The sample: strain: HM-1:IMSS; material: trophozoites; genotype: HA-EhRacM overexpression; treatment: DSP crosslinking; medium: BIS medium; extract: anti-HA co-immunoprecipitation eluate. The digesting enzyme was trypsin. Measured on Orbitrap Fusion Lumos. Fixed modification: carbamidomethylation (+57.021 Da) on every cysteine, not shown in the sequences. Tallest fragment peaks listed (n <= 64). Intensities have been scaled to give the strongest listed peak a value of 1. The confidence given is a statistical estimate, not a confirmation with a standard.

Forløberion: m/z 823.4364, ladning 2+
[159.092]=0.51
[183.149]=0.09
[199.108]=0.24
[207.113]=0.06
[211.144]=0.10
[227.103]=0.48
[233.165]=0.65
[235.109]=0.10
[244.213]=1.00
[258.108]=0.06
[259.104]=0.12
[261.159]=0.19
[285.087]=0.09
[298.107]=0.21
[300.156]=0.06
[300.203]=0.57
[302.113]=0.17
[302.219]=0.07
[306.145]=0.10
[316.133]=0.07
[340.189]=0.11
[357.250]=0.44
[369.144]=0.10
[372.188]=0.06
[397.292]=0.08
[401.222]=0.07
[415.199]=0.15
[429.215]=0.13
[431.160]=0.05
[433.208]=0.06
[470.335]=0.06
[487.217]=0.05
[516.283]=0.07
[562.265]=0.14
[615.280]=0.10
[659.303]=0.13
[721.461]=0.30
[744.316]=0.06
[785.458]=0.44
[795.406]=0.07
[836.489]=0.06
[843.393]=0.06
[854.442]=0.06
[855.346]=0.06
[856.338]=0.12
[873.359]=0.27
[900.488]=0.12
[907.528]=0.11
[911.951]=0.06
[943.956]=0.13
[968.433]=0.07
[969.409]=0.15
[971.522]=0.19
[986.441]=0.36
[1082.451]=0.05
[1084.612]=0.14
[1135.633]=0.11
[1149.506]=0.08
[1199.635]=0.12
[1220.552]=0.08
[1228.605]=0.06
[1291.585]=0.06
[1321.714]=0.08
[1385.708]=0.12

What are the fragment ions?
  357.250 y3+ +PIK
  470.335 y4+ +L
  785.458 y7+ +PM[+15.9949]A
  900.488 y8+ +D
  971.522 y9+ +A
  1084.612 y10+ +L
  1199.635 y11+ +D
  1385.708 y12+ +W
  261.159 b2+ +FI
  562.265 b4+ +WD
  721.461 y7-CH4SO+
  836.489 y8-CH4SO+
  907.528 y9-CH4SO+
  1135.633 y11-CH4SO+
  1321.714 y12-CH4SO+
  843.393 b7-H2O+
  233.165 a2+
  300.156 int(DLA)
  316.133 int(PM[+15.9949]A)
  415.199 int(IWD)
  429.215 int(PM[+15.9949]AL)
  431.160 int(ADPM[+15.9949])
  159.092 Imm-W

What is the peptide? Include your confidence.
FIWDLADPM[+15.9949]ALPIK
Estimated probability: 99%